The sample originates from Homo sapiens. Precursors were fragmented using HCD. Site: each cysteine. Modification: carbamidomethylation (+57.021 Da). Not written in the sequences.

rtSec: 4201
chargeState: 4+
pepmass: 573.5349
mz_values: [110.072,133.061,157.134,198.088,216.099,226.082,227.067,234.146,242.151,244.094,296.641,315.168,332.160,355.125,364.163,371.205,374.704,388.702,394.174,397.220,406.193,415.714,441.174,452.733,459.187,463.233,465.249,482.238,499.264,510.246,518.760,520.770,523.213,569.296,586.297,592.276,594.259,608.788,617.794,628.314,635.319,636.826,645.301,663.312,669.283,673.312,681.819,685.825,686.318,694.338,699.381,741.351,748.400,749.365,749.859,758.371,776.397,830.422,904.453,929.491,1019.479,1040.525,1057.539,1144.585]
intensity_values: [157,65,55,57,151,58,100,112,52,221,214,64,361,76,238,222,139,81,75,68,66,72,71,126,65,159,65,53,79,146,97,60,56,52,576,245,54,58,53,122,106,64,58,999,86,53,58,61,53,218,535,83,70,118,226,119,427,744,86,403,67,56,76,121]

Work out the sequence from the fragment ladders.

The precursor ion (m/z 573.5349, charge 4+) has a neutral mass of 2290.110 Da.

y ladder from the C-terminus, baseline water + proton = 19.018:
y2 234.146: +215.128 = tentatively K + S, order unknown
y3 371.205: +137.059 = H
y4 499.264: +128.059 = Q
y5 586.297: +87.033 = S
y6 699.381: +113.084 = L/I
y7 830.422: +131.041 = M
y8 929.491: +99.069 = V
y10 1144.585: +215.094 = tentatively N + T, or Q + S, order unknown
Spacing between the final y ion and MH+: 1146.53 = an open gap

The b ions, taken from the N-terminus, build up from a proton (1.007):
b 364.163: +363.156 = an open gap
b 463.233: +99.070 = V
b 592.276: +129.043 = E
b 663.312: +71.036 = A
b 776.397: +113.085 = L/I
b 904.453: +128.056 = Q
b 1019.479: +115.026 = D

The complement of y 1144.585 lies 128.06 from b 1019.479: Q

Reading, N- to C-terminus: {363.156}VEALQDQ{215.094}VMLSQH{215.128} (unresolved stretches are given as masses). L is written for L/I.

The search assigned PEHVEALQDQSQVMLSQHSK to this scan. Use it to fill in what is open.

363.156 Da is PEH, whose residues add up to 363.154.
215.094 Da is SQ, whose residues add up to 215.091.
215.128 Da is SK, whose residues add up to 215.127.
Peptide mass: 2290.101 Da (calculated).

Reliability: 99%
Peaks accounted for: imm(H) = 110.072 | QS-H2O internal = 198.088 | QS internal = 216.099 | y2 = 234.146 | LQ internal = 242.151 | QD internal = 244.094 | b5++ = 296.641 | SQV internal = 315.168 | b6++ = 332.160 | b3 = 364.163 | y3 = 371.205 | b7++ = 388.702 | y7++ = 415.714 | b8++ = 452.733 | QDQS internal = 459.187 | b4 = 463.233 | y8++ = 465.249 | y4-NH3 = 482.238 | y4 = 499.264 | b9++ = 510.246 | y9-NH3++ = 520.770 | y5 = 586.297 | b5 = 592.276 | b11-H2O++ = 608.788 | b11++ = 617.794 | y11-NH3++ = 628.314 | a6 = 635.319 | y11++ = 636.826 | b6-H2O = 645.301 | b6 = 663.312 | b12-NH3++ = 673.312 | b12++ = 681.819 | y12-NH3++ = 685.825 | y12++ = 694.338 | y6 = 699.381 | a7 = 748.400 | y13-H2O++ = 749.365 | y13-NH3++ = 749.859 | y13++ = 758.371 | b7 = 776.397 | y7 = 830.422 | b8 = 904.453 | y8 = 929.491 | b9 = 1019.479 | y9-NH3 = 1040.525 | y10 = 1144.585